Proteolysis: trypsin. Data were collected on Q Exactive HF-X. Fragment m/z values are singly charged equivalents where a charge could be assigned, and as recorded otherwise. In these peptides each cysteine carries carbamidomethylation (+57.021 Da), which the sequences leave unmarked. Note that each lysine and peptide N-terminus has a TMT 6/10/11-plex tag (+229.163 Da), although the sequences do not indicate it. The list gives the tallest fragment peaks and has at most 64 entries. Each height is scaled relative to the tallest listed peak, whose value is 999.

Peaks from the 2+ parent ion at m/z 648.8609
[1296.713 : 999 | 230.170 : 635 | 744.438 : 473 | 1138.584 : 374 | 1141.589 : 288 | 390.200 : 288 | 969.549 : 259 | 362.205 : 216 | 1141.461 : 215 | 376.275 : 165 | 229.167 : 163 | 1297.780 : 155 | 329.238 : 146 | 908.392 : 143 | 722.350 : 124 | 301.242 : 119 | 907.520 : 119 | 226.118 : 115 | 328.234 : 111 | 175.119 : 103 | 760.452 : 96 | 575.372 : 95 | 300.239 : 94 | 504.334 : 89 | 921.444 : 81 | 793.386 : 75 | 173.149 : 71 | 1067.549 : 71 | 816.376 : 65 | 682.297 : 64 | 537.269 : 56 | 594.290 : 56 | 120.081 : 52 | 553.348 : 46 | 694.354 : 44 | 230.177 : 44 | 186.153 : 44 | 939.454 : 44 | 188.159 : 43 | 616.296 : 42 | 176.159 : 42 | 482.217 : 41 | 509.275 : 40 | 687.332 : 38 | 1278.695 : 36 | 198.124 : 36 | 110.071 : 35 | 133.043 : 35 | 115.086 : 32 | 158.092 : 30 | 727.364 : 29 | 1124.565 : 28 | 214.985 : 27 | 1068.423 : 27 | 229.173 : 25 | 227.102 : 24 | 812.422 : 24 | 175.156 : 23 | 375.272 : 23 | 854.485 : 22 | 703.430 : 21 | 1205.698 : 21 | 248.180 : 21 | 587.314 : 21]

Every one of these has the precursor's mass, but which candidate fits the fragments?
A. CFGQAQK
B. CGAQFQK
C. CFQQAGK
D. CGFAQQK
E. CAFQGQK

Pick A, CFGQAQK.

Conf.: 0.99
Assignments: imm F 120.081, imm C(cam) 133.043, cleaved tag 230.170, a1 362.205, y1 376.275, b1 390.200, y2 504.334, a2 509.275, b2 537.269, y3 575.372, b3 594.290, a4 694.354, y4 703.430, b4 722.350, y5 760.452, b5 793.386, y6 907.520, b6 921.444, precursor 1296.713